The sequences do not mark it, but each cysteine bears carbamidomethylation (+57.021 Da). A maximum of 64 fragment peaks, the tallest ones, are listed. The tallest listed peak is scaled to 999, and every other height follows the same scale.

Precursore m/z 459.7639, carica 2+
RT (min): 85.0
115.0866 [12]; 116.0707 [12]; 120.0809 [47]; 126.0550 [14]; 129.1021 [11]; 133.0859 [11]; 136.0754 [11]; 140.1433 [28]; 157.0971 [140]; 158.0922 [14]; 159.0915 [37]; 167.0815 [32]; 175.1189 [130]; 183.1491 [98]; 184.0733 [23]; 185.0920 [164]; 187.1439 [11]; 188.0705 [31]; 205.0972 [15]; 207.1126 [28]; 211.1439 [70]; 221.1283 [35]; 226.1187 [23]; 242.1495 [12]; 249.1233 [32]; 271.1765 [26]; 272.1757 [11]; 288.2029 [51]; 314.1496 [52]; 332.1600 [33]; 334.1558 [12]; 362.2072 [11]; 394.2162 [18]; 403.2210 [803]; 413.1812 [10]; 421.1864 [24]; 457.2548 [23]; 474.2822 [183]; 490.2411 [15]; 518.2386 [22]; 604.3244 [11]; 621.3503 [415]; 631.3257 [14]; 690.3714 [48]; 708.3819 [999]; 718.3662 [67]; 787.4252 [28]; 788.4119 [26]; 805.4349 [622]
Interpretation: IPSFWLR
Match probability: 99%
Not ruled out: none
Modifications: none
Molecular formula: C46H67N11O9
Calculated monoisotopic mass: 917.5123 Da
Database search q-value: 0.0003
Protein's organism: Phaffia rhodozyma
Observed mass: 917.513 Da
Stretches of unproven order: none
Matched peaks:
115.0866 [12] unassigned; 116.0707 [12] unassigned; 120.0809 [47] imm F; 126.0550 [14] unassigned; 129.1021 [11] unassigned; 133.0859 [11] unassigned; 136.0754 [11] unassigned; 140.1433 [28] unassigned; 157.0971 [140] int(PS-CO); 158.0922 [14] y(1)-NH3+; 159.0915 [37] imm W; 167.0815 [32] int(PS-H2O); 175.1189 [130] y(1)+; 183.1491 [98] a(2)+; 184.0733 [23] unassigned; 185.0920 [164] int(PS); 187.1439 [11] unassigned; 188.0705 [31] unassigned; 205.0972 [15] unassigned; 207.1126 [28] unassigned; 211.1439 [70] b(2)+; 221.1283 [35] unassigned; 226.1187 [23] unassigned; 242.1495 [12] unassigned; 249.1233 [32] unassigned; 271.1765 [26] y(2)-NH3+; 272.1757 [11] unassigned; 288.2029 [51] y(2)+; 314.1496 [52] int(PSF-H2O); 332.1600 [33] int(PSF); 334.1558 [12] int(FW); 362.2072 [11] unassigned; 394.2162 [18] y(6)-H2O++; 403.2210 [803] y(6)++; 413.1812 [10] unassigned; 421.1864 [24] int(SFW); 457.2548 [23] y(3)-NH3+; 474.2822 [183] y(3)+; 490.2411 [15] unassigned; 518.2386 [22] int(PSFW); 604.3244 [11] y(4)-NH3+; 621.3503 [415] y(4)+; 631.3257 [14] b(5)+; 690.3714 [48] y(5)-H2O+; 708.3819 [999] y(5)+; 718.3662 [67] unassigned; 787.4252 [28] y(6)-H2O+; 788.4119 [26] y(6)-NH3+; 805.4349 [622] y(6)+

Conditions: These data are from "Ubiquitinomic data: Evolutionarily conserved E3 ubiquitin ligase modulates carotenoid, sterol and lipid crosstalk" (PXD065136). The sample was obtained from Phaffia rhodozyma. Experimental condition: strain: CBS 6938; genotype: wild type; material: cells; time: 12 h culture; extract: K-ε-GG ubiquitin remnant peptide enrichment. enzyme=trypsin. Mass spectrometer: Q Exactive HF-X. Fragmentation method: HCD.